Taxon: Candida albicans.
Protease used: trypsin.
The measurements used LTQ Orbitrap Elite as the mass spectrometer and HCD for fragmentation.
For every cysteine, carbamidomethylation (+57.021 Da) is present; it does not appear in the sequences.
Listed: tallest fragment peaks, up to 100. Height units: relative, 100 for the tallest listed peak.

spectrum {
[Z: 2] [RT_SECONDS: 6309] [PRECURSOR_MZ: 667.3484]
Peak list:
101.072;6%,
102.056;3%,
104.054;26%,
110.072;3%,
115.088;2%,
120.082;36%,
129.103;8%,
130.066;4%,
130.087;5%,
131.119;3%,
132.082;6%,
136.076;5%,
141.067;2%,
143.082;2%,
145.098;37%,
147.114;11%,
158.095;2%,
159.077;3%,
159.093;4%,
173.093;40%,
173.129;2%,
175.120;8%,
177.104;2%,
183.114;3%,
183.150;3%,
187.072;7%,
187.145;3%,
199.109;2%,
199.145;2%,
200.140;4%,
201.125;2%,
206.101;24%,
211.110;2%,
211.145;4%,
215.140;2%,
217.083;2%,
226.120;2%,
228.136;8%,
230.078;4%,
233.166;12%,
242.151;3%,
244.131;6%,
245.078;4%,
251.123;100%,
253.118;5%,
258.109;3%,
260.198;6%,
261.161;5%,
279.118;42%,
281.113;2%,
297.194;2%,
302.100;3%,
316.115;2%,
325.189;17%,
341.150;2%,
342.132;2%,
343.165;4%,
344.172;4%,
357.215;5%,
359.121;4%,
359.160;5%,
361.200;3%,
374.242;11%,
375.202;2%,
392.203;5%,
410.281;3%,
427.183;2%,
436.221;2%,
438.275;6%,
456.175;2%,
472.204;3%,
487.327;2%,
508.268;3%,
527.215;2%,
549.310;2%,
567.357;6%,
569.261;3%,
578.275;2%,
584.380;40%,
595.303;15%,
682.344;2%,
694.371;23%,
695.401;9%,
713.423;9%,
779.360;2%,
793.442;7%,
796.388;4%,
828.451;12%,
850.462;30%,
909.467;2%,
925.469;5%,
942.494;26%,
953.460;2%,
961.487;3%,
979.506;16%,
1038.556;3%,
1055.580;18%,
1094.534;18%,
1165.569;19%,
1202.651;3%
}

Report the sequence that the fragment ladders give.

For the precursor at m/z 667.3484 in charge state 2+, the neutral mass is 1332.682 Da.

y series, C-terminal residue first, counted from water plus a proton (19.018):
y1 147.114: +128.096 = K
y2 260.198: +113.084 = L/I
y3 374.242: +114.044 = N
y4 487.327: +113.085 = L/I
y5 584.380: +97.053 = P
y6 713.423: +129.043 = E
y7 828.451: +115.028 = D
y8 942.494: +114.043 = N
y9 1055.580: +113.086 = L/I
y10 1202.651: +147.071 = F
Delta mass, final y ion to intact peptide (MH+): 131.04 = M

We read the b series from the N-terminus, starting from a proton (1.007):
b2 279.118: +278.111 = possibly F + M (order not shown)
b3 392.203: +113.085 = L/I

We match the spectrum to MFLNDEPLNLK, calculated mass 1332.675 Da. The mass differences alone cannot distinguish L from I.

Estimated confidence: confident
Peaks accounted for: a2 (251.123), b2 (279.118), y5 (584.380), imm F (120.082), y8 (942.494), imm M (104.054), y9 (1055.580), internal PLN (325.189), y7 (828.451), internal FL-CO (233.166), y3 (374.242), y1 (147.114), y6 (713.423), internal LN (228.136), y1-H2O (129.103), y2 (260.198), internal PLNL (438.275), y5-NH3 (567.357), y8-NH3 (925.469), internal FL (261.161), b3 (392.203), y6^2 (357.215), y1-NH3 (130.087), internal DE (245.078), internal ND (230.078), internal LND (343.165), internal PL (211.145), internal LN-CO (200.140), internal NDE (359.121), imm E (102.056), y10 (1202.651), internal LNDE (472.204), internal PL-CO (183.150), y9-NH3 (1038.556), y4 (487.327), internal NDEP (456.175), internal DEP (342.132), internal FLN (375.202), internal DE-CO (217.083)